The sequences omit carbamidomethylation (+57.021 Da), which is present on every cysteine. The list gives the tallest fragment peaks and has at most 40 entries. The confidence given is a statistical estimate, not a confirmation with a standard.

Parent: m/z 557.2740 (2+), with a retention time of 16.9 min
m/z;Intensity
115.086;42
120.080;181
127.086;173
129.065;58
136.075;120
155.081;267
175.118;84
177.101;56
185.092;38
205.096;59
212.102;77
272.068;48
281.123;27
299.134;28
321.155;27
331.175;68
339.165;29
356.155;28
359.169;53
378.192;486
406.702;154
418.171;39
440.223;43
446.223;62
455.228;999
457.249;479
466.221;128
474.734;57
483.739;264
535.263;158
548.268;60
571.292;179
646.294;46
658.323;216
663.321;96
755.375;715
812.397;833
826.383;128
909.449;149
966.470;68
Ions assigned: 175.118: y1+; 457.249: y4+; 571.292: y5+; 658.323: y6+; 755.375: y7+; 378.192: y7++; 812.397: y8+; 406.702: y8++; 909.449: y9+; 455.228: y9++; 966.470: y10+; 483.739: y10++; 205.096: b2+; 359.169: b4+; 440.223: y4-NH3+; 321.155: y6-NH3++; 446.223: y9-H2O++; 474.734: y10-H2O++; 177.101: a2+; 331.175: a4+; 548.268: precursor-H2O++; 127.086: internal GP-CO; 155.081: internal GP; 185.092: internal PS; 212.102: internal NP; 281.123: internal PSN-H2O; 299.134: internal PSN; 339.165: internal PGPS; 356.155: internal GPSN; 120.080: immonium F
Best candidate: FGPGPSNPNAR
Chance of being right: 99%
Modifications: none
Elemental formula: C48H72N16O15
Calculated mass: 1112.5363 Da
Share of listed intensity explained: 87%
Backbone bonds with an ion: 8 of 10
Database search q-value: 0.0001
Observed mass: 1112.533 Da
Termini: one end was not made by the enzyme
Residues whose order the peaks leave open: P8-A10

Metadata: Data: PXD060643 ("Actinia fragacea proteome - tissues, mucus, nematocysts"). Taxon: Actinia fragacea. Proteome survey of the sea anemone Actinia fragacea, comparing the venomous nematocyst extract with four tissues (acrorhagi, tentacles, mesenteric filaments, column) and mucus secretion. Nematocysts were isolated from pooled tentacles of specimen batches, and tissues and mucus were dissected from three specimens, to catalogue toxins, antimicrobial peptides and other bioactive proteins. Digest: trypsin. The instrument in this experiment was Q Exactive HF; ions were fragmented by HCD.